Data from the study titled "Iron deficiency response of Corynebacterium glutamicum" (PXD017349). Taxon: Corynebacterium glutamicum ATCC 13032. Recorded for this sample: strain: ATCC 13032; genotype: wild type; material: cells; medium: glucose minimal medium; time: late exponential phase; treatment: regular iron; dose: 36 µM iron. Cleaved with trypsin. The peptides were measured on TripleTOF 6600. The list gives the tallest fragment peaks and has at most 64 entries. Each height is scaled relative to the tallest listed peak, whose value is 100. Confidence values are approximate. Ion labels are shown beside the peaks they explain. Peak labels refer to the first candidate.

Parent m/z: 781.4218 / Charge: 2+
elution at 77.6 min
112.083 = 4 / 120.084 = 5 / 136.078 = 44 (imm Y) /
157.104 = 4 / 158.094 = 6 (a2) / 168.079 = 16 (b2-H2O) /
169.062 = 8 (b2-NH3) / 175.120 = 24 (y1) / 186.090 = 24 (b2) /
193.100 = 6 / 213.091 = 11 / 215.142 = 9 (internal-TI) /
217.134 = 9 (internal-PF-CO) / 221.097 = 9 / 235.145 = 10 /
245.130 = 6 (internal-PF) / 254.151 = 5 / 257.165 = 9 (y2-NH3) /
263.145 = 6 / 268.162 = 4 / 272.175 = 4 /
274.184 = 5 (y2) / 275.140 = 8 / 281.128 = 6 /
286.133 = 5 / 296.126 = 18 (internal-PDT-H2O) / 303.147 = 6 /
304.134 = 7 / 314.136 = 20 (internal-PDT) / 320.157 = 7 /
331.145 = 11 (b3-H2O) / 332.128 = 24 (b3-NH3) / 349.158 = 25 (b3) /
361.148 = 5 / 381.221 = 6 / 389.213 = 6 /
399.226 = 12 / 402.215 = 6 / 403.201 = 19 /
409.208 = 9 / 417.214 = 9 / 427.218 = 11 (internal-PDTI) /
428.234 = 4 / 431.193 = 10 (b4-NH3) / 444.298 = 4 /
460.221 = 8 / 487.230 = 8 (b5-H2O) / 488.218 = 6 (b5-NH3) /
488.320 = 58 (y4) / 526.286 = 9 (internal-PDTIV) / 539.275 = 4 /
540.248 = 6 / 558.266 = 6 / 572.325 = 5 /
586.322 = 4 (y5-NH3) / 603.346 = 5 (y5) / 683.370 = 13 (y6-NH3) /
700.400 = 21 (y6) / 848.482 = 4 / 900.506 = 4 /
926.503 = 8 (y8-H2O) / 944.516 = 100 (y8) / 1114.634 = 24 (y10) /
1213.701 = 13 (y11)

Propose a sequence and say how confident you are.
QGYVGIPFPDTIVR (99%)